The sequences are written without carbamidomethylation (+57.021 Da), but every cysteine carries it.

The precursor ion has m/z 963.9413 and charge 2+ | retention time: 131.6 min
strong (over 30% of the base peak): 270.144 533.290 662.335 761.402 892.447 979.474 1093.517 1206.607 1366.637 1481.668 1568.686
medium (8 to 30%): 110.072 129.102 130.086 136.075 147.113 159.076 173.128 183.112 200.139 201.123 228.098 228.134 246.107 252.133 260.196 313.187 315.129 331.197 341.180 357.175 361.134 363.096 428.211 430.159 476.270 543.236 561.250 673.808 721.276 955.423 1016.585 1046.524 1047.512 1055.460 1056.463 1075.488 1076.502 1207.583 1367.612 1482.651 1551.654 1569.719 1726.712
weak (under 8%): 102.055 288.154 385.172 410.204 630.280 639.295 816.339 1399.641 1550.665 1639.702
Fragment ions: y1+ at 147.113; y2+ at 260.196; y4+ at 476.270; y5+ at 533.290; y6+ at 662.335; y7+ at 761.402; y8+ at 892.447; y9+ at 979.474; y10+ at 1093.517; y11+ at 1206.607; y12+ at 1366.637; y13+ at 1481.668; y14+ at 1568.686; b2+ at 201.123; b3+ at 288.154; b6+ at 561.250; b7+ at 721.276; y1-H2O+ at 129.102; y1-NH3+ at 130.086; y14-H2O+ at 1550.665; y14-NH3+ at 1551.654; b2-H2O+ at 183.112; b3-H2O+ at 270.144; b4-H2O+ at 341.180; b5-H2O+ at 428.211; b6-H2O+ at 543.236; a2+ at 173.128; p-NH3++ at 955.423; int. SA at 159.076; int. IN-CO at 200.139; int. SSA-H2O at 228.098; int. IN at 228.134; int. SSA at 246.107; int. SASD at 361.134; int. SDC at 363.096; imm. E at 102.055
Sequence: ISSASDCINSMVEGSELK
Estimated confidence: 0.99
PTMs: only the fixed ones
Calculated mass: 1925.8710 Da
Error: -1.6 ppm
Share of listed intensity explained: 74%
Bond coverage: 15 of 17
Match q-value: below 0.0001
Stretches of unproven order: I1-S2, S15-E16

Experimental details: Source species: Homo sapiens. Recorded for this sample: material: brain; extract: sarkosyl-insoluble fraction; clinical group: Parkinson's disease; method: label-free LC-MS/MS, Q Exactive Plus. The proteins were cleaved with trypsin. Fragmentation was done with HCD.